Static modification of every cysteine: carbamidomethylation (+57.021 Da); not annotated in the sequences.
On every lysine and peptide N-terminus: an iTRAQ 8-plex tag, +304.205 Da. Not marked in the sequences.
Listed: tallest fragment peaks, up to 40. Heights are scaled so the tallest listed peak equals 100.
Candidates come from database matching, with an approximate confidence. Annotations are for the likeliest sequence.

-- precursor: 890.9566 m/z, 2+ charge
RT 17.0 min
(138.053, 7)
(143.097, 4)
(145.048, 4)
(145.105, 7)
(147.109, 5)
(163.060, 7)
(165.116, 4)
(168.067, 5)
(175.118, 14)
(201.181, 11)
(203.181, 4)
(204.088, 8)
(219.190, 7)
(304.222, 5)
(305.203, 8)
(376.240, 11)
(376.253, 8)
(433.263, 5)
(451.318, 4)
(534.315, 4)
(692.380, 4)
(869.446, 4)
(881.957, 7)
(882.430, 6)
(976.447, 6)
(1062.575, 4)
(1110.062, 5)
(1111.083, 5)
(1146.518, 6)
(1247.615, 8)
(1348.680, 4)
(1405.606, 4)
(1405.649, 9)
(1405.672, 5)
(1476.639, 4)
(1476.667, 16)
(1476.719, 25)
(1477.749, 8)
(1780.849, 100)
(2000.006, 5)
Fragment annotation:
y1: 175.118
y8: 976.447
y10: 1146.518
y11: 1247.615
y13: 1405.649
b1: 376.253
b2: 433.263
b3: 534.315
b5: 692.380
b9-H2O: 1062.575
precursor-H2O++: 881.957
precursor-NH3++: 882.430
First choice: AGTTGLSTSFYTDR (prob. 90%)
PTMs: only the fixed ones | Monoisotopic mass: 1779.8946 Da | Intensity explained: 22% | Measured neutral mass: 1779.899 Da | Residues the ladder does not order: S7-D13

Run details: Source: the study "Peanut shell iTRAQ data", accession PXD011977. The sample analysed here came from Arachis hypogaea. Recorded for this sample: run type: fraction series; material: shell; extract: high-pH reversed-phase peptide fraction; itraq channels: mixed treatment conditions. The proteins underwent trypsin digestion. The mass spectrometer used for acquisition was TripleTOF 5600.